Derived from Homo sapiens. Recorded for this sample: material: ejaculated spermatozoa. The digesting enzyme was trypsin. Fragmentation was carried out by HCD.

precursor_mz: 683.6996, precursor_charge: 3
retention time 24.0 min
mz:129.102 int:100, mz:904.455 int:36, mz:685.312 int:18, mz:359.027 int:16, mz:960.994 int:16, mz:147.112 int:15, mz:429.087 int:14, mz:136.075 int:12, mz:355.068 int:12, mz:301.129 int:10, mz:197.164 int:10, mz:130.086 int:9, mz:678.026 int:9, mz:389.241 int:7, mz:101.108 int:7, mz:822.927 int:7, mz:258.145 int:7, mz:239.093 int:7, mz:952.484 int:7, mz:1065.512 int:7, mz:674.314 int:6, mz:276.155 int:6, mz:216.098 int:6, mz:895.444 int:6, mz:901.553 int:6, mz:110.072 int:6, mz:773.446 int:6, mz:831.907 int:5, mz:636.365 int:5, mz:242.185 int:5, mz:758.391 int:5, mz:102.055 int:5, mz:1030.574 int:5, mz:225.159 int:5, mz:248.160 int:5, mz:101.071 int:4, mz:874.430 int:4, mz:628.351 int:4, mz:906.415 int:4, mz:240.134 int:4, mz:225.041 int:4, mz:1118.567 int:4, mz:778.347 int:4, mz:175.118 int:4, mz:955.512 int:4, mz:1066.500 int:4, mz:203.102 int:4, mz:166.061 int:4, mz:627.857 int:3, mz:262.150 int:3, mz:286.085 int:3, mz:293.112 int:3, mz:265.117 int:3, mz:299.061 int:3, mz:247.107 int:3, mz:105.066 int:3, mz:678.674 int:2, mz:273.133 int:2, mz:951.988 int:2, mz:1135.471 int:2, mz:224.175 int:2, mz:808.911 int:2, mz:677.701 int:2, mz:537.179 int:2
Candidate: KIYEEDQLEKQQKLEK, probability 99%
Modified residues: none; Mass error: -1.0 ppm; Bonds covered: 12 of 15; Source protein: Meiosis-specific nuclear structural protein 1 (MNS1, Q8NEH6); Species: Homo sapiens; Precursor neutral mass: 2048.077 Da; Stretches of unproven order: E5-D6, Q11-K13
Peak annotations: 147.112 -> y1; 276.155 -> y2; 389.241 -> y3; 773.446 -> y6; 901.553 -> y7; 1030.574 -> y8; 636.365 -> y10^2; 758.391 -> y12^2; 822.927 -> y13^2; 904.455 -> y14^2; 960.994 -> y15^2; 242.185 -> b2; 778.347 -> b6; 906.415 -> b7; 951.988 -> b15^2; 129.102 -> y1-H2O; 130.086 -> y1-NH3; 258.145 -> y2-H2O; 628.351 -> y5-NH3; 627.857 -> y10-NH3^2; 895.444 -> y14-H2O^2; 952.484 -> y15-NH3^2; 224.175 -> b2-H2O; 225.159 -> b2-NH3; 101.108 -> a1; 677.701 -> precursor-H2O^3; 678.026 -> precursor-NH3^3; 537.179 -> YEED internal; 101.071 -> Q immonium; 102.055 -> E immonium; 136.075 -> Y immonium